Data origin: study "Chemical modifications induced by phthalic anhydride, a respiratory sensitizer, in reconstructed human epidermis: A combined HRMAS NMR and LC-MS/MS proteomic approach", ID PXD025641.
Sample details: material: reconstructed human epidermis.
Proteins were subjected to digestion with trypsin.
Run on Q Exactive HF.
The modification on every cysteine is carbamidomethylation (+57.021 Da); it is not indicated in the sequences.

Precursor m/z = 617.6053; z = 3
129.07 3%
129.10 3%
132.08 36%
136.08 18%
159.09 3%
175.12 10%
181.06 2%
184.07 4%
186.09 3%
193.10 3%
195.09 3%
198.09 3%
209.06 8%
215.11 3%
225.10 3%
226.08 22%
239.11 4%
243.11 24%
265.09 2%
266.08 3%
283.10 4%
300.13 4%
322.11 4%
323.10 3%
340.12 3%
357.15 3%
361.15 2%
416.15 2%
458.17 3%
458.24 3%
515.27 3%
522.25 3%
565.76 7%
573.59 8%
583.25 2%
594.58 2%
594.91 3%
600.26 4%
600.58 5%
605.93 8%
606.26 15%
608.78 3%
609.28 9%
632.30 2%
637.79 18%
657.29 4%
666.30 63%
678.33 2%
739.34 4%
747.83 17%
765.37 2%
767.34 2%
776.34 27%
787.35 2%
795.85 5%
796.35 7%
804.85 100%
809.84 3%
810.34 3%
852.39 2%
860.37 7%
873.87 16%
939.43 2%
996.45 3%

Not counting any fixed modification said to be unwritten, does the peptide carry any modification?
No, none to report.

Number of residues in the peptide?
A total of 19 residues.

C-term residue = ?
Arginine, R.

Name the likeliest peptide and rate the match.
NQGGYGGSSSSSSYGSGRR
Confidence in the match: firm, 99%
Next best: -

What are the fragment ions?
Imm-Y 136.08 | y1 175.12 | int(QG) 186.09 | a2 215.11 | b2-H2O 225.10 | b2-NH3 226.08 | b2 243.11 | b3-NH3 283.10 | b3 300.13 | b4-NH3 340.12 | b4 357.15 | y5-NH3 515.27 | y10²⁺ 522.25 | y11²⁺ 565.76 | y12²⁺ 609.28 | y13²⁺ 637.79 | y14-H2O²⁺ 657.29 | y14²⁺ 666.30 | y6-NH3 678.33 | y15²⁺ 747.83 | y7-NH3 765.37 | y16-H2O²⁺ 767.34 | y16²⁺ 776.34 | y17-H2O²⁺ 795.85 | y17-NH3²⁺ 796.35 | y17²⁺ 804.85 | y8-NH3 852.39 | y18-NH3²⁺ 860.37 | y9-NH3 939.43

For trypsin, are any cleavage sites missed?
Total missed: 1 (after R18).

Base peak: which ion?
m/z 804.85 corresponds to y17²⁺, i.e. the last 17 residues (GGYGGSSSSSSYGSGRR), charge 2+.

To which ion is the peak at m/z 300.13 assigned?
Peak at m/z 300.13, assigned b3: the first 3 residues (NQG), charge 1+.

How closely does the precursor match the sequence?
m/z (calc) = 617.6053; error = +0.1 ppm.